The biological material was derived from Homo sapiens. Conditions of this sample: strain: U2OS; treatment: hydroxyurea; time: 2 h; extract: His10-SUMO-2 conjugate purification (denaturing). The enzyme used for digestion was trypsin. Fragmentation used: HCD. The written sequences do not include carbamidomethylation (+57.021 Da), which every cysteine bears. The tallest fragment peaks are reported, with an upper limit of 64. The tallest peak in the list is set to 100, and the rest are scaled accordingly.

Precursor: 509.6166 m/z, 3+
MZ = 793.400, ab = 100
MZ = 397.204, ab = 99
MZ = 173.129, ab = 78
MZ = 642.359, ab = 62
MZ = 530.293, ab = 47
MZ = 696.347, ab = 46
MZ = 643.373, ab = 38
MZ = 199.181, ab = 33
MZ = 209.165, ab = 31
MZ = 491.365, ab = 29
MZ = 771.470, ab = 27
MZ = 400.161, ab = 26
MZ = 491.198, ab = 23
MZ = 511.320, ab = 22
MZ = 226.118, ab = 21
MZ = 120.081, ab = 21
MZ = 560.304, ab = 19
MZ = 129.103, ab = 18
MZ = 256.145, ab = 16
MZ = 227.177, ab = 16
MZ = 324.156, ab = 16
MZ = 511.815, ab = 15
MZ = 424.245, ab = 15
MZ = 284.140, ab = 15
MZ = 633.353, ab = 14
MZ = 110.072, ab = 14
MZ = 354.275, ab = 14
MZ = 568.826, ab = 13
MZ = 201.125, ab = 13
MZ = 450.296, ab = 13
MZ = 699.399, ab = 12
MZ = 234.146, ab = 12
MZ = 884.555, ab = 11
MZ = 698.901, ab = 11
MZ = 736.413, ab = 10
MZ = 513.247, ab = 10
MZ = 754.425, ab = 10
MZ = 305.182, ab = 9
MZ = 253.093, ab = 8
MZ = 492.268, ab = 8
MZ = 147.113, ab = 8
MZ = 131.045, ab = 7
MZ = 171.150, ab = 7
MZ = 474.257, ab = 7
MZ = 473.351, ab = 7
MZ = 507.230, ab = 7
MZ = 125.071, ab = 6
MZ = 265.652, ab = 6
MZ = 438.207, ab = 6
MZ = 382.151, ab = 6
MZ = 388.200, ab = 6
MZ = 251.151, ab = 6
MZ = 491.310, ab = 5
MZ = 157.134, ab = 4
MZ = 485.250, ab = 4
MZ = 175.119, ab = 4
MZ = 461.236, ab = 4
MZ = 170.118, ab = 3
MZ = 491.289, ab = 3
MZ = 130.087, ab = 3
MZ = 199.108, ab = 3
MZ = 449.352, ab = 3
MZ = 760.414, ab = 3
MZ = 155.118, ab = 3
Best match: [+43.0058]-SIFDHIKLPQASK
Match confidence: secure, 99%
PTMs: carbamylation on the N-terminus | Theoretical neutral mass: 1525.8253 Da | Error: +1.8 ppm | Explained intensity: 34% | Source protein: Bcl-2-associated transcription factor 1 (BCLAF1, Q9NYF8) | Organism: Homo sapiens | Order not shown by the fragments: D4-H5, P9-Q10
Peak annotations: immonium H = 110.072, immonium F = 120.081, y_1-H2O = 129.103, y_1-NH3 = 130.087, b_1 = 131.045, y_1 = 147.113, b_2-H2O = 226.118, y_2 = 234.146, y_5++ = 265.652, y_3 = 305.182, int(FDH) = 400.161, int(IFDH) = 513.247, y_5 = 530.293, y_10++ = 568.826, y_11-H2O++ = 633.353, y_11++ = 642.359, y_6 = 643.373, y_12++ = 698.901, y_12++ iso1 = 699.399, y_7 = 771.470, y_8 = 884.555